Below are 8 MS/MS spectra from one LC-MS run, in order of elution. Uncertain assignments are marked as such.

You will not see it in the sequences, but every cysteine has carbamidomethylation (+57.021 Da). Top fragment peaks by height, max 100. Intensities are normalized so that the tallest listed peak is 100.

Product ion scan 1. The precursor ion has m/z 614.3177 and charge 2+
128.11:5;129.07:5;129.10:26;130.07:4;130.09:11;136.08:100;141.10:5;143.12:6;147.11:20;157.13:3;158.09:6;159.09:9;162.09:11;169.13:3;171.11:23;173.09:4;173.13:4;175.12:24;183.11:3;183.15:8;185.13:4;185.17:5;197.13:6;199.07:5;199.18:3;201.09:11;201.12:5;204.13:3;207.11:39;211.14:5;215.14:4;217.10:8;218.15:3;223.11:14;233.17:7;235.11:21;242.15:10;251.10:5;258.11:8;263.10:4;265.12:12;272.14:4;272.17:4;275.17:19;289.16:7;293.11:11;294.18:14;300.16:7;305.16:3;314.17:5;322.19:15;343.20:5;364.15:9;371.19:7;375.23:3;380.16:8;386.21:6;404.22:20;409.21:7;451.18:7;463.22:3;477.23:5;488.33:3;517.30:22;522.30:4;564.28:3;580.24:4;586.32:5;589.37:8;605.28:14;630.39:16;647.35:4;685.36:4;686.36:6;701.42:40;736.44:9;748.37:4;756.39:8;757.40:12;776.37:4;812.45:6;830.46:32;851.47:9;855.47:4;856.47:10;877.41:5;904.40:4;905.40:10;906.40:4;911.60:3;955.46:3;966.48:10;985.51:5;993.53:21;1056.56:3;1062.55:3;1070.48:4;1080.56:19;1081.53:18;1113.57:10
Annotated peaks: GA internal at 129.07, y(1)-H2O at 129.10, y(1)-NH3 at 130.09, immonium Y at 136.08, y(1) at 147.11, AI-CO internal at 157.13, EA-CO internal at 173.09, AI internal at 185.13, EA internal at 201.09, y(2)-NH3 at 201.12, a(2) at 207.11, b(2)-H2O at 217.10, y(2) at 218.15, SY-CO internal at 223.11, b(2) at 235.11, SY internal at 251.10, EGA internal at 258.11, YE-CO internal at 265.12, y(3) at 275.17, YE internal at 293.11, IEG internal at 300.16, EAI internal at 314.17, YEA internal at 364.15, b(3)-H2O at 380.16, y(4)-H2O at 386.21, y(4) at 404.22, SYEA internal at 451.18, YEAI internal at 477.23, y(5) at 517.30, b(5)-H2O at 580.24, y(6) at 630.39, y(7) at 701.42, y(8)-H2O at 812.45, y(8) at 830.46, y(9) at 993.53, y(10)-H2O at 1062.55, y(10) at 1080.56, b(10) at 1081.53
Proposed sequence: FSYEAIIEGAK
Confidence: almost certain
Apparently also in the isolation window: LGAEVAYIDFK [z=2] - b(2) at 171.11, b(3) at 242.15, y(2) at 294.18, b(4) at 371.19, y(3) at 409.21, y(4) at 522.30, y(6) at 756.39, y(7) at 855.47

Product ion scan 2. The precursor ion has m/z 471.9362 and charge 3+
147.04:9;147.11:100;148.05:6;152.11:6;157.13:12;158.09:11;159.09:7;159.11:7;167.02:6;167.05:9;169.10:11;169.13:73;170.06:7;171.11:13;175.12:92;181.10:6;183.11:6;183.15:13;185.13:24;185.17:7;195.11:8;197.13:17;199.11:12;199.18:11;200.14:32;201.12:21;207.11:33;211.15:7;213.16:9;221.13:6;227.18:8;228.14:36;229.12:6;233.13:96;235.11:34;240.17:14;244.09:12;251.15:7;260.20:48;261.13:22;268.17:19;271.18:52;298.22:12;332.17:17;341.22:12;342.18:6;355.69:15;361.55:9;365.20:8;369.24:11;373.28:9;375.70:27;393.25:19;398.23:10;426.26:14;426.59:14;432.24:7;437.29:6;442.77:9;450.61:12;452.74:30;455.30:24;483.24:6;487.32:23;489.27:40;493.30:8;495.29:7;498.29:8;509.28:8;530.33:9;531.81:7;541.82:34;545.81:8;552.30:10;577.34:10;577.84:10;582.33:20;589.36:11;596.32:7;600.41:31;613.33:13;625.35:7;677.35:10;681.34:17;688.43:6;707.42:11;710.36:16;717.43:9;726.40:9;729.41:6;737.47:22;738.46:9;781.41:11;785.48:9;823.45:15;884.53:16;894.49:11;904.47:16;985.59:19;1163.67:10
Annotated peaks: y(1) at 147.11, b(2)-CH4SO at 197.13, a(2) at 233.13, y(2) at 260.20, b(2) at 261.13, b(3)-CH4SO at 268.17, b(3) at 332.17, INI internal at 341.22, y(9)³⁺ at 361.55, y(6)²⁺ at 369.24, y(3) at 373.28, y(7)²⁺ at 442.77, prec-CH4SO³⁺ at 450.61, PTFH internal at 483.24, y(4) at 487.32, y(8)²⁺ at 493.30, y(9)²⁺ at 541.82, y(10)²⁺ at 577.34, y(10)²⁺ 13C at 577.84, PTFHI internal at 596.32, y(5) at 600.41, b(11)-H2O²⁺ at 625.35, PTFHIN internal at 710.36, y(6) at 737.47, y(7) at 884.53, y(8) at 985.59
Proposed sequence: M(ox)IAPTFHINILK
Confidence: almost certain

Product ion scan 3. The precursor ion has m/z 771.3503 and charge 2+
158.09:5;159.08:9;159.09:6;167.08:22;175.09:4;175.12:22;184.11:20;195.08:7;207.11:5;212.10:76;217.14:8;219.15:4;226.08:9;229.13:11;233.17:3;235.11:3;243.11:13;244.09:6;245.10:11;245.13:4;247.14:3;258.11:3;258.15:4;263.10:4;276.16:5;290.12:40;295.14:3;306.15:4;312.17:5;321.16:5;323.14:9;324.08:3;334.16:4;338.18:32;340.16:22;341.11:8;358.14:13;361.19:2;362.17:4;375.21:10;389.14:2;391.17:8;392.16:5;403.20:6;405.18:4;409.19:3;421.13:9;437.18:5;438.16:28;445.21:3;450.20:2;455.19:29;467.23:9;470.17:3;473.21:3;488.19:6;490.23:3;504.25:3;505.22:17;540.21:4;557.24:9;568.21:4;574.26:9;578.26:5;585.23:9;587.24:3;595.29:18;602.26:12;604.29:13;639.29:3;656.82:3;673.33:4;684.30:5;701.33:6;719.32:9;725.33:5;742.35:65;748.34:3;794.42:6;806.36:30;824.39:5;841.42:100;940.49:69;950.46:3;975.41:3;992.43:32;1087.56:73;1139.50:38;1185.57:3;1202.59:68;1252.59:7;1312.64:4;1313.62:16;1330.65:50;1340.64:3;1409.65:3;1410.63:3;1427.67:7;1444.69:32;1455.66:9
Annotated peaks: b(2) at 159.08, immonium W at 159.09, y(2)-H2O at 258.15, y(2) at 276.16, b(3) at 290.12, a(4) at 375.21, b(4) at 403.20, y(4) at 505.22, y(5) at 604.29, y(6) at 719.32, y(7) at 806.36, y(8)-NH3 at 975.41, y(8) at 992.43, y(9) at 1139.50, y(10) at 1252.59
Proposed sequence: TGMIFWSDVNDEK
Confidence: almost certain

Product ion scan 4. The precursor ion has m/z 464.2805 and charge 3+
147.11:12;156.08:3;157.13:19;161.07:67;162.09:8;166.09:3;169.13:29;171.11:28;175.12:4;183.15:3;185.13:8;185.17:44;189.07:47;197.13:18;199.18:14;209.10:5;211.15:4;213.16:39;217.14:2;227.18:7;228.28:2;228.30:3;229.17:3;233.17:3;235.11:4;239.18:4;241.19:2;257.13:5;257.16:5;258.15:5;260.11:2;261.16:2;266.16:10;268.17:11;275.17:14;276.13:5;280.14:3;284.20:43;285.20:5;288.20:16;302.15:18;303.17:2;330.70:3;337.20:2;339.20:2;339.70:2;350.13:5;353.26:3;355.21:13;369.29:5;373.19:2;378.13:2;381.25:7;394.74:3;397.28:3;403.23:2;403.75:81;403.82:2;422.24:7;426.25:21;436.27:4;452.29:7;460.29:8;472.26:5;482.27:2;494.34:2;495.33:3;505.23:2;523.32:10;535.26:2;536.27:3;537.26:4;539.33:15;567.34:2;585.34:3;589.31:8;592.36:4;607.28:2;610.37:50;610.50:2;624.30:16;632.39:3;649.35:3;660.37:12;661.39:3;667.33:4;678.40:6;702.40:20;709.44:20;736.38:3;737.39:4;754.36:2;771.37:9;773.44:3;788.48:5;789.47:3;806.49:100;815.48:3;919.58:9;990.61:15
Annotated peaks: y(1) at 147.11, AL-CO internal at 157.13, a(2) at 161.07, PV-CO internal at 169.13, VA internal at 171.11, LP-CO internal at 183.15, AL internal at 185.13, LV-CO internal at 185.17, b(2) at 189.07, PV internal at 197.13, AH internal at 209.10, LP internal at 211.15, LV internal at 213.16, y(2)-H2O at 266.16, PVA internal at 268.17, AAH internal at 280.14, b(3) at 302.15, y(3)-H2O at 337.20, y(3) at 355.21, VALP internal at 381.25, LVAL internal at 397.28, y(8)²⁺ at 403.75, y(4) at 426.25, PVALA internal at 452.29, y(9)²⁺ at 460.29, b(5) at 472.26, PVALAA internal at 523.32, y(5) at 539.33, b(6)-H2O at 567.34, b(6) at 585.34, y(6) at 610.37, y(7) at 709.44, y(8)-NH3 at 789.47, y(8) at 806.49, y(9) at 919.58, y(10) at 990.61
Proposed sequence: GMLVALPVALAAHK
Confidence: almost certain

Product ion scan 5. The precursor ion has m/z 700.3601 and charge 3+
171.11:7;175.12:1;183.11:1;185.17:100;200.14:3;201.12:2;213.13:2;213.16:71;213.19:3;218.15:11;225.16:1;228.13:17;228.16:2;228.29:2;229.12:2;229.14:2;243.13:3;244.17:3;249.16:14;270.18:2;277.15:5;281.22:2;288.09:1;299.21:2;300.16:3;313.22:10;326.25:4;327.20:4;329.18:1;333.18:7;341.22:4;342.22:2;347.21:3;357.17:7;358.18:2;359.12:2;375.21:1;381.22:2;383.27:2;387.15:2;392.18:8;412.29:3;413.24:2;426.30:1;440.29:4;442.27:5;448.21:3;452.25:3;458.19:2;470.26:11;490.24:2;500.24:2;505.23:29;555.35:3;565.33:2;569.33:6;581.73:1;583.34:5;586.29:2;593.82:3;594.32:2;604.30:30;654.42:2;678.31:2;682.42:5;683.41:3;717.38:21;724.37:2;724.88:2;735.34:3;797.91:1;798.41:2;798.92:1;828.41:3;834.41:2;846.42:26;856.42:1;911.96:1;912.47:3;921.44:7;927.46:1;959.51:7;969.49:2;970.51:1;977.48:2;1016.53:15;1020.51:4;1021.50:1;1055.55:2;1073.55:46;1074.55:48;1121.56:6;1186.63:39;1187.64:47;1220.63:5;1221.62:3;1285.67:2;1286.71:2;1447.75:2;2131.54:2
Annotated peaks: y(2) at 244.17, a(2) at 249.16, b(2) at 277.15, y(3) at 381.22, b(3) at 392.18, y(5) at 678.31, y(14)²⁺ at 724.37, y(6) at 735.34, y(15)²⁺ at 797.91, y(15)²⁺ 13C at 798.41, y(7) at 834.41, y(17)²⁺ at 911.96, y(17)²⁺ 13C at 912.47, y(8) at 921.44, y(18)-H2O²⁺ at 959.51, y(9) at 1020.51, y(10) at 1121.56, y(11) at 1220.63, y(14) at 1447.75
Proposed sequence: YLDLFGGIVTVSVGHCHPK
Confidence: highly likely
Apparently also in the isolation window: LVLGGLEIVGDDAK [z=2] - b(2) at 213.16, y(2) at 218.15, b(3) at 326.25, y(3) at 333.18, b(4) at 383.27, b(5) at 440.29, y(4) at 448.21, y(5) at 505.23, y(6) at 604.30, b(7) at 682.42, y(7) at 717.38, y(8) at 846.42, y(10) at 1016.53, y(11) at 1073.55, y(12) at 1186.63

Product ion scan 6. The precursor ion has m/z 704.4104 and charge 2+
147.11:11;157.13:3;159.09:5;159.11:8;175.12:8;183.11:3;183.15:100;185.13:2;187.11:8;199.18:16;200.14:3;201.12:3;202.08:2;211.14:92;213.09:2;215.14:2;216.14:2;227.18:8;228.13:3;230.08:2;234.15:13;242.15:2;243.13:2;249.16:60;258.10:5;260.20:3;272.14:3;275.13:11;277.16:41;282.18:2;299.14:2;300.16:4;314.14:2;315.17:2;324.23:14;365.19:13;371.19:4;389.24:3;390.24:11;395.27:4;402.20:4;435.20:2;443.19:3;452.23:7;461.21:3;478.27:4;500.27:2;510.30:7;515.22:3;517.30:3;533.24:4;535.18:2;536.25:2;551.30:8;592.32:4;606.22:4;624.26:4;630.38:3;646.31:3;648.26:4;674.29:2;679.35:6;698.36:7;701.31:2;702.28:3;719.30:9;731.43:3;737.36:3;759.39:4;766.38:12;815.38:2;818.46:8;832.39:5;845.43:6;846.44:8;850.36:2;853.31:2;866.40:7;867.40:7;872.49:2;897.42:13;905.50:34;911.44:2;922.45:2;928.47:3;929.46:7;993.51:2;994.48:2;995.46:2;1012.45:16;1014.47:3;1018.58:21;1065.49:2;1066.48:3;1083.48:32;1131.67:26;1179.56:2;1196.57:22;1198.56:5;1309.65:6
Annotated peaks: y(1) at 147.11, a(2) at 249.16, y(2) at 260.20, b(2) at 277.16, LQE internal at 371.19, y(3) at 389.24, b(3) at 390.24, y(4)-NH3 at 500.27, y(4) at 517.30, y(5) at 630.38, y(6) at 731.43, y(7) at 818.46, y(8) at 905.50, y(9) at 1018.58, y(10) at 1131.67
Proposed sequence: YILLSSTLQELK
Confidence: almost certain

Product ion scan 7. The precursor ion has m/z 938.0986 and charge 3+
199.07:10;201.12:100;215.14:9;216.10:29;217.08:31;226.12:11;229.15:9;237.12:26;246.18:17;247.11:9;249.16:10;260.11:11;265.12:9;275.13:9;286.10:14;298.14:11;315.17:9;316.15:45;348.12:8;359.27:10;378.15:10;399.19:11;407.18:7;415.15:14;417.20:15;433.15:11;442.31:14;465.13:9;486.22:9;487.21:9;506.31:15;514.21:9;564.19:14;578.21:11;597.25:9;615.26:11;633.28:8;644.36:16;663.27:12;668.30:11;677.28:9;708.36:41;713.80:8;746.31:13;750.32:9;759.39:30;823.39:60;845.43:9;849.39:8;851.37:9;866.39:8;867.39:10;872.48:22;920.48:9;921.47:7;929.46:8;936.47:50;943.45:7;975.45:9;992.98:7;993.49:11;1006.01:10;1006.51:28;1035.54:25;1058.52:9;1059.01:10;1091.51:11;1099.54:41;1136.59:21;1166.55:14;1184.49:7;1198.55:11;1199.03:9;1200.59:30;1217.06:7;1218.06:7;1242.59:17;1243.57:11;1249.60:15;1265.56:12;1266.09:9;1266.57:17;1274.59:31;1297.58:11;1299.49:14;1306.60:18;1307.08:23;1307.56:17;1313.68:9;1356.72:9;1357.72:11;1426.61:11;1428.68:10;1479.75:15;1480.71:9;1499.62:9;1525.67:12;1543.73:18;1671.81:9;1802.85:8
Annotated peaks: b(2) at 201.12, y(2)-NH3 at 229.15, y(2) at 246.18, b(3)-H2O at 298.14, b(3) at 316.15, SEM internal at 348.12, y(3) at 359.27, MVM(ox) internal at 378.15, b(4)-H2O at 399.19, b(4) at 417.20, y(4)-CH4SO at 442.31, DSDM(ox) internal at 465.13, b(5)-H2O at 486.22, y(4) at 506.31, b(6)-H2O at 615.26, b(6) at 633.28, y(6)-CH4SO at 644.36, y(6) at 708.36, b(7)-H2O at 746.31, b(13)²⁺ at 750.32, y(7)-CH4SO at 759.39, y(7) at 823.39, y(8)-CH4SO at 872.48, y(8) at 936.47, y(16)-CH4SO²⁺ at 943.45, y(16)²⁺ at 975.45, y(9)-CH4SO at 1035.54, y(9) at 1099.54, y(10)-CH4SO at 1136.59, y(20)-CH4SO²⁺ at 1166.55, y(20)²⁺ at 1198.55, y(10) at 1200.59, y(22)-H2O²⁺ at 1297.58, y(11) at 1313.68, y(12) at 1428.68, b(13) at 1499.62, y(13) at 1543.73, y(14) at 1671.81, y(15) at 1802.85
Proposed sequence: TVDTSEMVM(ox)MKDDLTYLDSDM(ox)LVK
Confidence: more likely than not
Next best: TVDTSEMVMM(ox)KDDLTYLDSDM(ox)LVK, less likely
The peaks do not settle the modification site.

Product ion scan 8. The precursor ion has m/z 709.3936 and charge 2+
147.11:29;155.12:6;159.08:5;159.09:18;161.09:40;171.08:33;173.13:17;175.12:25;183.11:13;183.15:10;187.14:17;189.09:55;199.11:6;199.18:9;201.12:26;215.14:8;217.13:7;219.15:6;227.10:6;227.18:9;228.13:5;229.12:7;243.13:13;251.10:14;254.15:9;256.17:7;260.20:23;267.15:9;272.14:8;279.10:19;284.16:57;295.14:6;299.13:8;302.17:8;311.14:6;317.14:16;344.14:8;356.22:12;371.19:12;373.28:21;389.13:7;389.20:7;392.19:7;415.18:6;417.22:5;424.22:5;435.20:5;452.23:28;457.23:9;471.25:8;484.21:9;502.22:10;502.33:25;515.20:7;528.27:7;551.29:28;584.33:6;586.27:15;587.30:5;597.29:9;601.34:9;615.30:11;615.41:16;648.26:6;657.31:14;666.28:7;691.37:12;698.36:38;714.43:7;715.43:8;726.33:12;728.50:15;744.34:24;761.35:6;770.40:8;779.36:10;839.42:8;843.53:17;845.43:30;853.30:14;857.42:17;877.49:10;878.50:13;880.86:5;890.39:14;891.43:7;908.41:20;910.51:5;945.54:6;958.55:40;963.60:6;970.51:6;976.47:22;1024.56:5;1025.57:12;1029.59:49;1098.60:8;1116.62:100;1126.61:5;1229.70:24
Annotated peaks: y(1) at 147.11, a(2) at 161.09, b(2)-H2O at 171.08, b(2) at 189.09, y(2) at 260.20, b(3)-H2O at 284.16, b(3) at 302.17, LLE internal at 356.22, b(4)-H2O at 371.19, y(3) at 373.28, SADD internal at 389.13, b(4) at 389.20, ADDL internal at 415.18, DDLL internal at 457.23, DLLE internal at 471.25, y(4) at 502.33, y(5) at 615.41, y(7) at 843.53, y(8) at 958.55, y(9) at 1029.59, y(10)-H2O at 1098.60, y(10) at 1116.62, y(11) at 1229.70
Proposed sequence: STLSADDLLEIIK
Confidence: almost certain

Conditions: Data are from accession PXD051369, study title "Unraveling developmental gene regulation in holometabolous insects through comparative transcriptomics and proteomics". Species sampled: Bombyx mori. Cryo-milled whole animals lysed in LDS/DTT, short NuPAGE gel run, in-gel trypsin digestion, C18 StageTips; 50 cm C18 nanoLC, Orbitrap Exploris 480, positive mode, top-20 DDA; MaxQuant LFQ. Proteins were proteolysed with trypsin. For these measurements the instrument was Orbitrap Exploris 480 and fragmentation was done by HCD.